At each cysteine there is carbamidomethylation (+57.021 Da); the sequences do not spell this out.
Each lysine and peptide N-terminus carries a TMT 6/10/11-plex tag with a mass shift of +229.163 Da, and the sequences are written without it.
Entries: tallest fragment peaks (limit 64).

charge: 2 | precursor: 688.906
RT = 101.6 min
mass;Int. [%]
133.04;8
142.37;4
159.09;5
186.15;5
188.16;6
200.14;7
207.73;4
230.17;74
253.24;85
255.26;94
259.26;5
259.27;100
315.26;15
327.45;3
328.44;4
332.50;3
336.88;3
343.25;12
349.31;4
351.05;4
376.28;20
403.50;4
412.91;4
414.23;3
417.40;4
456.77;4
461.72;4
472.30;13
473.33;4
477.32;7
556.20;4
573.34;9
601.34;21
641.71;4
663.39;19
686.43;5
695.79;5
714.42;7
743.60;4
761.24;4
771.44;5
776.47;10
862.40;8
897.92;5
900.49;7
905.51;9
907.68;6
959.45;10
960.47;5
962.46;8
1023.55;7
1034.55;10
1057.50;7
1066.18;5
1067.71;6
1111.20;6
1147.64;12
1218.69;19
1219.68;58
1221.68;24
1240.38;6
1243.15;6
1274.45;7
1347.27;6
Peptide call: IEEIGETK
Estimated confidence: 99%
Modifications: only the fixed ones
Chemical formula: C55[13C]8H107N11[15N]2O20
Monoisotopic mass: 1375.7964 Da
Bond coverage: 7 of 7
Taxon: Mytilus galloprovincialis
Neutral mass: 1375.797 Da
Residues the ladder does not order: none
Peak identities: 230.17 -> tag ion; 601.34 -> b3; 376.28 -> y1; 663.39 -> y4; 315.26 -> a1; 472.30 -> b2; 343.25 -> b1; 776.47 -> y5; 1034.55 -> y7; 573.34 -> a3; 905.51 -> y6; 477.32 -> y2; 900.49 -> b6; 714.42 -> b4; 771.44 -> b5; 686.43 -> a4

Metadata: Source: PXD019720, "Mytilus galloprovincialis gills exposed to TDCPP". Taxonomy: Mytilus galloprovincialis. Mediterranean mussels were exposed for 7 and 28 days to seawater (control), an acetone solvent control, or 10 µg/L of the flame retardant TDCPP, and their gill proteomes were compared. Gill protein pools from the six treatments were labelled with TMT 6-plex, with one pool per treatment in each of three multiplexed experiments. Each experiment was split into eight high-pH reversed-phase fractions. Sample conditions: run type: fraction series; material: gills; mixed conditions: control, solvent control (acetone) and TDCPP 10 µg/L at 7 and 28 days; extract: high pH reversed-phase peptide fraction; fraction: fraction 3. Proteins were digested with trypsin. Instrument = LTQ Orbitrap Elite.